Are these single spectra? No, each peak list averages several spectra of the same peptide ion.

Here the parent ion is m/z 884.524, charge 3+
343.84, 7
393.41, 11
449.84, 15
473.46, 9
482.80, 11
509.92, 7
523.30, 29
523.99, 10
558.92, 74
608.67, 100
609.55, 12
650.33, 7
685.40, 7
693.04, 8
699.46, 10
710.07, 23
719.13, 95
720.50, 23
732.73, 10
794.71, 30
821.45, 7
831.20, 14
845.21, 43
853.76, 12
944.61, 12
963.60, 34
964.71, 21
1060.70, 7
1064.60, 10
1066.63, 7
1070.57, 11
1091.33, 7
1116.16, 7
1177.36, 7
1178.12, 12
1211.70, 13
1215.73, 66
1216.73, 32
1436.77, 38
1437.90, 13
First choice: [TMT6plex]-K[TMT6plex]VVLFAVPGAFTPTC[Carbamidomethyl]TQK[TMT6plex] - secure, 99%
Modifications: a TMT 6/10/11-plex tag on the N-terminus, a TMT 6/10/11-plex tag on K1, carbamidomethylation on C15 and a TMT 6/10/11-plex tag on K18; Molecular formula: C115[13C]12H206N25[15N]3O30S; Calculated mass: 2650.5489 Da; Cleavages seen: 10 of 17
Identified fragments:
343.84, 7 <b2++>
393.41, 11 <b3++>
449.84, 15 <b4++>
473.46, 9 <?>
482.80, 11 <?>
509.92, 7 <?>
523.30, 29 <b5++>
523.99, 10 <?>
558.92, 74 <b6++>
608.67, 100 <b7++>
609.55, 12 <?>
650.33, 7 <?>
685.40, 7 <b9++>
693.04, 8 <?>
699.46, 10 <?>
710.07, 23 <y11-H2O++>
719.13, 95 <y11++>
720.50, 23 <?>
732.73, 10 <?>
794.71, 30 <b11++>
821.45, 7 <?>
831.20, 14 <?>
845.21, 43 <b12++>
853.76, 12 <?>
944.61, 12 <?>
963.60, 34 <y6>
964.71, 21 <y6 13C>
1060.70, 7 <?>
1064.60, 10 <y7>
1066.63, 7 <?>
1070.57, 11 <?>
1091.33, 7 <?>
1116.16, 7 <?>
1177.36, 7 <?>
1178.12, 12 <?>
1211.70, 13 <y8>
1215.73, 66 <b7>
1216.73, 32 <b7 13C>
1436.77, 38 <y11>
1437.90, 13 <y11 13C>

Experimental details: In terms of species, the sample is from Zea mays. Fragment ions were generated by CID. Expect fragment mass errors of up to 0.5 m/z.